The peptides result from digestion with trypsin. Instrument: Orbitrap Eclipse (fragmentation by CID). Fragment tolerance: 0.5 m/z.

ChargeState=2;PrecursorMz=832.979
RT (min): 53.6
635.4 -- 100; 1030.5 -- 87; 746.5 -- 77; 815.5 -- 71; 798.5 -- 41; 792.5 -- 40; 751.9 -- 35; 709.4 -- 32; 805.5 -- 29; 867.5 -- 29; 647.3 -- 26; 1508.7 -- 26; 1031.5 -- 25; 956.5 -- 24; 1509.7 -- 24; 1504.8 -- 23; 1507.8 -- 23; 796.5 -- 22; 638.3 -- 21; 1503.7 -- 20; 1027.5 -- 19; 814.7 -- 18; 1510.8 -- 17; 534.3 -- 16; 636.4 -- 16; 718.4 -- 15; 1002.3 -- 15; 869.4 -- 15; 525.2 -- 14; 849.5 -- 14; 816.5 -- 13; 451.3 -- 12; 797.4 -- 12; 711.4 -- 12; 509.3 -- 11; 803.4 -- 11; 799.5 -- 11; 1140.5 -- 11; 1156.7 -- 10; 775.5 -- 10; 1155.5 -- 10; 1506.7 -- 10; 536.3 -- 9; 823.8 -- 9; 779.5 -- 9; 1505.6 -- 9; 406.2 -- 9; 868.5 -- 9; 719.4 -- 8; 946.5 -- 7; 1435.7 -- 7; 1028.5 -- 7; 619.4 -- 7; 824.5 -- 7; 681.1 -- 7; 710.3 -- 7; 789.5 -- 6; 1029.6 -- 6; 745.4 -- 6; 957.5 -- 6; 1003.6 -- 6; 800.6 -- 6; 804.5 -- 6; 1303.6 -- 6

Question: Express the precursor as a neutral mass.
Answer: 1663.943 Da = 2 × (m/z − 1.00728).

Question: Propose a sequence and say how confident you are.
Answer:
1. (+304.21)-GYLASAYPSK(+304.21) 0.99

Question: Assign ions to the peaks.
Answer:
y1 +K(+304.21) 451.3
y3 +PS 635.4
y4 +Y 798.5
y5 +A 869.4
y6 +S 956.5
y7 +A 1027.5
y8 +L 1140.5
y9 +Y 1303.6
b2 +(+304.21)-GY 525.2
b3 +L 638.3
b4 +A 709.4
b5 +S 796.5
b6 +A 867.5
b7 +Y 1030.5
b6-H2O 849.5
prec-H2O²⁺ 823.8
y3 iso1 636.4
b4 iso1 710.3
b5 iso1 797.4
y4 iso1 799.5
b6 iso1 868.5
y6 iso1 957.5
y7 iso1 1028.5
b7 iso1 1031.5

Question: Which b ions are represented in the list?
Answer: b2, b3, b4, b5, b6 and b7.